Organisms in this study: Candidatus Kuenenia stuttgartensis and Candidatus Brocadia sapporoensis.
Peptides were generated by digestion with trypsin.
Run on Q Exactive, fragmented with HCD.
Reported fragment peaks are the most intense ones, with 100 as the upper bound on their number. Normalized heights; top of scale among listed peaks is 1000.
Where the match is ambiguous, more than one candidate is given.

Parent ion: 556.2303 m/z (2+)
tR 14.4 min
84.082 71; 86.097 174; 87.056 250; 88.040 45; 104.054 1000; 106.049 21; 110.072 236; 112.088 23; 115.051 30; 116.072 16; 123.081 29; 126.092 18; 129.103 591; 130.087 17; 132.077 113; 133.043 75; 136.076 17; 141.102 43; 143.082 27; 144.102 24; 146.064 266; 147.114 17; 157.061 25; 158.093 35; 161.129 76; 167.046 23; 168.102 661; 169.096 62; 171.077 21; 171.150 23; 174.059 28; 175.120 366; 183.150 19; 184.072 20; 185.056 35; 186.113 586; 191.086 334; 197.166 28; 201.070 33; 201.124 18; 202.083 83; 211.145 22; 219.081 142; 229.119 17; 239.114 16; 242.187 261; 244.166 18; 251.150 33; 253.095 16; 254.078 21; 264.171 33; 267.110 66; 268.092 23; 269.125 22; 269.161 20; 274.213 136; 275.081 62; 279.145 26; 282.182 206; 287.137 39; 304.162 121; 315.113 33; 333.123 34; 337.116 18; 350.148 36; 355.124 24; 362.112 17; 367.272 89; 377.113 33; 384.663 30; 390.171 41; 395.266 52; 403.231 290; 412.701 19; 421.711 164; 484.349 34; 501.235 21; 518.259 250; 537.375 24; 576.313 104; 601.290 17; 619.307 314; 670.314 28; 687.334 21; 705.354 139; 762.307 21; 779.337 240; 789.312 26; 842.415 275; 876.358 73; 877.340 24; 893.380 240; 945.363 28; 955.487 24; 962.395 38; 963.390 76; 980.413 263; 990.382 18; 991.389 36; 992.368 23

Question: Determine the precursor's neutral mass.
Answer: In daltons, 1110.446, from (m/z − 1.00728) × 2.

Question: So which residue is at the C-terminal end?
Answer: Arginine [R].

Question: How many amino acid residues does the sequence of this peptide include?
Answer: Residue count: 9.

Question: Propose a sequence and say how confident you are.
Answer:
1) MSNC[Carbamidomethyl]TDVER - 99%

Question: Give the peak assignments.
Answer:
imm(N): 87.056
imm(D): 88.040
imm(M): 104.054
imm(R-NH3): 112.088
imm(C(cam)): 133.043
y1-NH3: 158.093
y1: 175.120
a2: 191.086
b2-H2O: 201.070
b2: 219.081
y2-NH3: 287.137
y2: 304.162
b3-H2O: 315.113
b3: 333.123
internal SNC[Carbamidomethyl]: 362.112
internal C[Carbamidomethyl]TD: 377.113
y6^2: 390.171
y3: 403.231
y4-NH3: 501.235
y4: 518.259
y5-H2O: 601.290
y5: 619.307
y6-NH3: 762.307
y6: 779.337
y7-NH3: 876.358
y7: 893.380
y8-H2O: 962.395
y8-NH3: 963.390
y8: 980.413

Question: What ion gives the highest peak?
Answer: The peak at m/z 104.054 is assigned to imm(M), which represents the immonium ion of methionine.

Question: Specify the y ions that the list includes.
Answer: y1, y2, y3, y4, y5, y6, y7 and y8.